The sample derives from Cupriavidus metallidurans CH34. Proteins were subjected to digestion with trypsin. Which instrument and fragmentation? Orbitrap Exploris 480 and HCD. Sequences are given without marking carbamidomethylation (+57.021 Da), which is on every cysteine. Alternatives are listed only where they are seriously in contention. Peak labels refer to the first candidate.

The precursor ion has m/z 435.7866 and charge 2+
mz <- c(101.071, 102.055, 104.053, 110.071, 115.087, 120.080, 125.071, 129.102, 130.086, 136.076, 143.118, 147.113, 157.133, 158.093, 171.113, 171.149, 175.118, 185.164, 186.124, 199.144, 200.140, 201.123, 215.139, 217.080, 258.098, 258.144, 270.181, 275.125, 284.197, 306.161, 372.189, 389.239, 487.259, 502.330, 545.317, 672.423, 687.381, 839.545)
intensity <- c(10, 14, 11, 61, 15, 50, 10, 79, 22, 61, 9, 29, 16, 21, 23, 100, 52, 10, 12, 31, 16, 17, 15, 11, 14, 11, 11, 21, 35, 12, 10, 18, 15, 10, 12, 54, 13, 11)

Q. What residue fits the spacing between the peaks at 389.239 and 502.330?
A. The match is leucine or isoleucine (L/I): gap 113.091, residue mass 113.084.

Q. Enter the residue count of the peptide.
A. A total of 8 residues.

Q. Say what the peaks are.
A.
y1	147.113
y3	389.239
y4	502.330
y6	672.423
b2	199.144
b3	270.181
y1-H2O	129.102
y1-NH3	130.086
y2-H2O	258.144
a2	171.149
int. AVL	284.197
imm E	102.055

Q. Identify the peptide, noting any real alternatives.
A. VVAVLLEK 98%

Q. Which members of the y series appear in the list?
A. y1, y3, y4 and y6.

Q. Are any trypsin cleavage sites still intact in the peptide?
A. The peptide contains none.

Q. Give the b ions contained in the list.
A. b2 and b3.